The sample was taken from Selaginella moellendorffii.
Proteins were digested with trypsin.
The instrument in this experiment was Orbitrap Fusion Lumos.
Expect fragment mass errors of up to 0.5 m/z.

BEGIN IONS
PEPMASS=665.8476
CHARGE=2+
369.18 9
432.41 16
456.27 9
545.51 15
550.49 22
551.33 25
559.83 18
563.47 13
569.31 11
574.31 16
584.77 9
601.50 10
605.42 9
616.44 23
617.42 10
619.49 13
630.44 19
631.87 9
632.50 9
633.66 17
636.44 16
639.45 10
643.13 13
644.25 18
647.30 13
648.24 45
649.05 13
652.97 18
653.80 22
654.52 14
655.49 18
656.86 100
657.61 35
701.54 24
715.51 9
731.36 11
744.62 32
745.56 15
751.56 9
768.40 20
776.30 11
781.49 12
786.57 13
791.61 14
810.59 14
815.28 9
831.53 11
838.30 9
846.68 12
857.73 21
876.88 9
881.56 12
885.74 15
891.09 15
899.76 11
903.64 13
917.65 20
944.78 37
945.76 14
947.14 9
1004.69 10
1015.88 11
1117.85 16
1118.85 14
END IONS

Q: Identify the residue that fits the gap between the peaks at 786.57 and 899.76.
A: They sit 113.19 apart, and that matches leucine or isoleucine (L/I) (residue mass 113.08).

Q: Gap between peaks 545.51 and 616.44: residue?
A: Subtraction gives 70.93, which matches the residue mass of alanine (A) (71.04).

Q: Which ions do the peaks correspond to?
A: 432.41 [y4] | 545.51 [y5 +L] | 616.44 [y6 +A] | 744.62 [y7 +Q] | 857.73 [y8 +I] | 944.78 [y9 +S] | 1015.88 [y10 +A] | 715.51 [b7] | 786.57 [b8 +A] | 899.76 [b9 +L] | 369.18 [b4-H2O] | 456.27 [b5-H2O] | 881.56 [b9-H2O] | 656.86 [parent-H2O²⁺] | 617.42 [y6 M+1] | 745.56 [y7 M+1] | 945.76 [y9 M+1]

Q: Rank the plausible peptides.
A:
  EDAASIQALGDLK	99%

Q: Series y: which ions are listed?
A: y4, y5, y6, y7, y8, y9 and y10.

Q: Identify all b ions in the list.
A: b7, b8 and b9.

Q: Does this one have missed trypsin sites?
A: The peptide contains none.